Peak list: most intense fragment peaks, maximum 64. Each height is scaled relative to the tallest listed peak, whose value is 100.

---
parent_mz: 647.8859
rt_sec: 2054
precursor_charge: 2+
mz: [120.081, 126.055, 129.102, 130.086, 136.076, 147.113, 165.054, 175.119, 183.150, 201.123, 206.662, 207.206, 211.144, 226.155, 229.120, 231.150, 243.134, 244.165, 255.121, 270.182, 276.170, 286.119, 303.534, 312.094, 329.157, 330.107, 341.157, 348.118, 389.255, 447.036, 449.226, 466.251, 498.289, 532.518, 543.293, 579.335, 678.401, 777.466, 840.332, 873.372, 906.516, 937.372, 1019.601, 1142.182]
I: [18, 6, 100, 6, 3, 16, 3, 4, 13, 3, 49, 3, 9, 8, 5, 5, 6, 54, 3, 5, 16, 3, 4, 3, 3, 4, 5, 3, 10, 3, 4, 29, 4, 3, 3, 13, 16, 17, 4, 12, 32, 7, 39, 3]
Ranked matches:
* FKLEVVLPHGR (99%)
Modified residues: none
Elemental formula: C61H99N17O14
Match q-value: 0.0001
Measured neutral mass: 1293.757 Da
Fragment annotation: immonium F (120.081); y1 (175.119); b2 (276.170); b3 (389.255); y4-NH3 (449.226); y4 (466.251); y5 (579.335); y6 (678.401); y7 (777.466); y8 (906.516); y9 (1019.601)

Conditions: The sample was sourced from Pyrococcus furiosus. Sample conditions: material: His-tag affinity eluate from cell lysate; genotype: His-tagged rpoD (RNA polymerase subunit D); treatment: pulldown bait: His-tagged RNA polymerase; time: 12 hours growth; medium: half-strength SME with yeast extract, peptone, pyruvate; setting: 95 °C, anaerobic. The protease here was trypsin. MS used: Q Exactive HF.